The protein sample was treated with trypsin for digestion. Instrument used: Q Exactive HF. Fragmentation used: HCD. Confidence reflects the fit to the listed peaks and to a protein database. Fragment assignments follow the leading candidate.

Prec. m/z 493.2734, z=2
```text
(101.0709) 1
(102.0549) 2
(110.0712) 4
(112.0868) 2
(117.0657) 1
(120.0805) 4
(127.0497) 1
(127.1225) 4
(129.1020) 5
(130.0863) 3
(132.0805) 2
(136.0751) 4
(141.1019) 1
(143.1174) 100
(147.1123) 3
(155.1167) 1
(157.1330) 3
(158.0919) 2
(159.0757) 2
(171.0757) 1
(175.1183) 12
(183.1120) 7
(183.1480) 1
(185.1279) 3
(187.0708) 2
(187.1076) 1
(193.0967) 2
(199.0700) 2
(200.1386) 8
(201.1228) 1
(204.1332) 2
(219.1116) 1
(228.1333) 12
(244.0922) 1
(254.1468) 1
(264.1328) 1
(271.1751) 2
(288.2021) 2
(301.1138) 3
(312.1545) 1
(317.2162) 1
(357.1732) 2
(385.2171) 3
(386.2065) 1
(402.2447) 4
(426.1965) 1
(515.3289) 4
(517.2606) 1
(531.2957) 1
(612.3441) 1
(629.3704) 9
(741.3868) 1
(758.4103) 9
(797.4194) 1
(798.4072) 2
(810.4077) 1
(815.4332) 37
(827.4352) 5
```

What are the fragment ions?
175.1183: y1 +R, 288.2021: y2 +I, 402.2447: y3 +N, 515.3289: y4 +I, 629.3704: y5 +N, 758.4103: y6 +E, 815.4332: y7 +G, 228.1333: b2 +(cam)-IG, 357.1732: b3 +E, 158.0919: y1-NH3, 271.1751: y2-NH3, 385.2171: y3-NH3, 612.3441: y5-NH3, 741.3868: y6-NH3, 797.4194: y7-H2O, 798.4072: y7-NH3, 143.1174: a1, 200.1386: a2, 159.0757: internal GE-CO, 187.0708: internal GE, 244.0922: internal EN, 301.1138: internal GEN, 102.0549: Imm-E, 112.0868: Imm-R-NH3

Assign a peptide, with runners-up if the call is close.
(cam)-IGENINIR, very likely